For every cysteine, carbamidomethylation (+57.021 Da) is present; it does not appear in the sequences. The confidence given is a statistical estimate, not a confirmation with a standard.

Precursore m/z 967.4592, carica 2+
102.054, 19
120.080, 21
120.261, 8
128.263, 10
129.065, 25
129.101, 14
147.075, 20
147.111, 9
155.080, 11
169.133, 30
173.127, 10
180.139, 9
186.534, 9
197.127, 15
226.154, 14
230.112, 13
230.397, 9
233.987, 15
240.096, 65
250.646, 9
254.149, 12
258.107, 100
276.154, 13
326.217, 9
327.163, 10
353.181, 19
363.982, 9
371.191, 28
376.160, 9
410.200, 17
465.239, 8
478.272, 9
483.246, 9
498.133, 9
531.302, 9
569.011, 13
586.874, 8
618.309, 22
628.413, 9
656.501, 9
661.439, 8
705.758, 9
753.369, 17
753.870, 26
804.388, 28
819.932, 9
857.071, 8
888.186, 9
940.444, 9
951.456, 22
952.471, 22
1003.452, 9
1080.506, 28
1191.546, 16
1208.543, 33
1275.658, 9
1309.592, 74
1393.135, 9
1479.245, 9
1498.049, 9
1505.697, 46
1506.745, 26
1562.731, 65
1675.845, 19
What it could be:
1) EQLGPVTQEFWDNLEK via the M+1 peak, 0.90
Modifications: none; Formula: C87H129N21O29; Theoretical neutral mass: 1931.9265 Da; Backbone bonds with an ion: 11 of 15; Protein: Apolipoprotein A-I (APOA1, P02647); Protein positions: 86-101; Species: Homo sapiens; Neutral mass: 1932.904 Da (M+1 peak); Order taken from the database: E1-Q2, P5-V6, D12-L14
Peaks accounted for:
102.054, 19 = a(1)
120.080, 21 = immonium F
120.261, 8 = unknown
128.263, 10 = unknown
129.065, 25 = unknown
129.101, 14 = y(1)-H2O
147.075, 20 = unknown
147.111, 9 = y(1)
155.080, 11 = int(GP)
169.133, 30 = int(PV-CO)
173.127, 10 = unknown
180.139, 9 = unknown
186.534, 9 = unknown
197.127, 15 = int(PV)
226.154, 14 = unknown
230.112, 13 = a(2)
230.397, 9 = unknown
233.987, 15 = unknown
240.096, 65 = b(2)-H2O
250.646, 9 = unknown
254.149, 12 = int(GPV)
258.107, 100 = b(2)
276.154, 13 = y(2)
326.217, 9 = unknown
327.163, 10 = unknown
353.181, 19 = b(3)-H2O
363.982, 9 = unknown
371.191, 28 = b(3)
376.160, 9 = unknown
410.200, 17 = b(4)-H2O
465.239, 8 = unknown
478.272, 9 = unknown
483.246, 9 = unknown
498.133, 9 = unknown
531.302, 9 = unknown
569.011, 13 = unknown
586.874, 8 = unknown
618.309, 22 = y(5)
628.413, 9 = unknown
656.501, 9 = unknown
661.439, 8 = unknown
705.758, 9 = unknown
753.369, 17 = y(12)++
753.870, 26 = y(12)++ 13C
804.388, 28 = y(6)
819.932, 9 = unknown
857.071, 8 = unknown
888.186, 9 = unknown
940.444, 9 = unknown
951.456, 22 = y(7)
952.471, 22 = unknown
1003.452, 9 = unknown
1080.506, 28 = y(8)
1191.546, 16 = y(9)-NH3
1208.543, 33 = y(9)
1275.658, 9 = unknown
1309.592, 74 = y(10)
1393.135, 9 = unknown
1479.245, 9 = unknown
1498.049, 9 = unknown
1505.697, 46 = unknown
1506.745, 26 = unknown
1562.731, 65 = y(13)
1675.845, 19 = y(14)

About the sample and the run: Derived from Homo sapiens. Proteins were cut into peptides with trypsin. Acquired with HCD fragmentation.